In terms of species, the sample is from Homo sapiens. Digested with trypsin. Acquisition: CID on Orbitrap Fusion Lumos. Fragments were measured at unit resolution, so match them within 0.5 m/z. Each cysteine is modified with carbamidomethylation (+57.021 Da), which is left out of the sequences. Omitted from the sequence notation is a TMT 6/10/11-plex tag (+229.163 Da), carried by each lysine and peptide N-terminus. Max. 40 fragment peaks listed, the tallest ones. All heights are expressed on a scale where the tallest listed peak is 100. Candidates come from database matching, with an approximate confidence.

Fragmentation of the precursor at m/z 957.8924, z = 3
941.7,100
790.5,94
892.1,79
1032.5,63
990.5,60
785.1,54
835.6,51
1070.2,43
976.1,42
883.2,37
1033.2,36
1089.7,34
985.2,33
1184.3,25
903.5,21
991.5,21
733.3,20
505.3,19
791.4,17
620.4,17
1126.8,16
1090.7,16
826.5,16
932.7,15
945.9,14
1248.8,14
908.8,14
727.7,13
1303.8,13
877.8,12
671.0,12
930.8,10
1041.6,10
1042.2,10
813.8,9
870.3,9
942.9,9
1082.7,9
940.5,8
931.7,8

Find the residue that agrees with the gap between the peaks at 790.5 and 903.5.
The gap is 113.0, which matches leucine or isoleucine (L/I), residue mass 113.1.

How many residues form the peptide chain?
It contains 21 residues.

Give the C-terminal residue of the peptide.
Lysine (K)

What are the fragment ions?
y2+ at 505.3 | y3+ at 620.4 | y4+ at 733.3 | y5+ at 790.5 | y6+ at 903.5 | y7+ at 990.5 | y8+ at 1089.7 | y10+ at 1303.8 | b6+ at 1082.7 | b9++ at 671.0 | b10++ at 727.7 | b11++ at 785.1 | b12++ at 835.6 | b13++ at 892.1 | b14++ at 941.7 | b15++ at 985.2 | b16++ at 1041.6 | b17++ at 1070.2 | b18++ at 1126.8 | b19++ at 1184.3 | b20++ at 1248.8 | b12-H2O++ at 826.5 | b13-H2O++ at 883.2 | b14-H2O++ at 932.7 | b15-H2O++ at 976.1 | b16-H2O++ at 1032.5 | y5+ 13C at 791.4 | y7+ 13C at 991.5 | y8+ 13C at 1090.7

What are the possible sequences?
GKPEIVGSNLDTLVSIGLDEK, 99%

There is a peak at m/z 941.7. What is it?
m/z 941.7: b14++, the first 14 residues (GKPEIVGSNLDTLV), charge 2+.